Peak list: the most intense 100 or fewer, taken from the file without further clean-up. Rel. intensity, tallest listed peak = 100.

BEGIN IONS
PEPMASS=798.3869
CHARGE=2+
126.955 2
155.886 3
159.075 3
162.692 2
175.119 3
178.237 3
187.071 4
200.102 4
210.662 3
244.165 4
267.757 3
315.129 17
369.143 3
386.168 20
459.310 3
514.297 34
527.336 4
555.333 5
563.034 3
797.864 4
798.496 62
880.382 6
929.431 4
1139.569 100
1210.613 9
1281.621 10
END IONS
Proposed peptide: DAQAAPLGDQDPLER (99%)
Modifications: none; Molecular formula: C66H106N20O26; Matched intensity: 63%; Backbone bonds with an ion: 7 of 14; Protein match: Dystrophin-like (LOC113506467, A0A7E5WY61); Observed mass: 1594.759 Da
Interpreted peaks:
a2+: 159.075
y1+: 175.119
b2+: 187.071
internal AQ: 200.102
b3+: 315.129
b4-NH3+: 369.143
b4+: 386.168
y4+: 514.297
y8+: 929.431
y10+: 1139.569
y11+: 1210.613

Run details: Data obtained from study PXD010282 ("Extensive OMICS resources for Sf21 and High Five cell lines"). The study covers Spodoptera frugiperda and Trichoplusia ni. Digest: trypsin. Fragment peaks have been charge-reduced to 1+ wherever their charge could be determined.